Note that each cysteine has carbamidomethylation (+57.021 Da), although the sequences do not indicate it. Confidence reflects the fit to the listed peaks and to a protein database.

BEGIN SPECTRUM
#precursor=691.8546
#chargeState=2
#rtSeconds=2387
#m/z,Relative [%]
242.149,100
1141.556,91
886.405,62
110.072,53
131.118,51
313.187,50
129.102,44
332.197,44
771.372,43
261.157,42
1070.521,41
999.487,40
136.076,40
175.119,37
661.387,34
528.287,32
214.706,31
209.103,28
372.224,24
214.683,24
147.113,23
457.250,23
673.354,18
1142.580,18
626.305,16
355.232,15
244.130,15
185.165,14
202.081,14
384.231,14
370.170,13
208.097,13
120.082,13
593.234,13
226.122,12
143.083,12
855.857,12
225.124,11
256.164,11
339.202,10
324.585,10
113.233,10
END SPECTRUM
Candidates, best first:
1. LQAALDNEAGGRPA (99%)
Source protein: Heterogeneous nuclear ribonucleoprotein U (Hnrnpu, Q8VEK3) | Protein's organism: Mus musculus | Observed mass: 1381.695 Da | Residues whose order the peaks leave open: L1-Q2, N7-E8, G10-A14
Marked peaks:
225.124 → b2-NH3
242.149 → b2
256.164 → int. AAL
313.187 → b3
457.250 → y5
528.287 → y6
626.305 → y13-H2O²⁺
771.372 → y8
886.405 → y9
999.487 → y10
1070.521 → y11
1141.556 → y12

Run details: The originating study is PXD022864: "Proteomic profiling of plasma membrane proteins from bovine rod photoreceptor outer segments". Species in the dataset: Bos taurus and Mus musculus. The sample: material: retina serial section; section number: 5. Enzymatic digestion was performed using trypsin. Tandem mass spectra were obtained on Q Exactive HF by means of HCD fragmentation.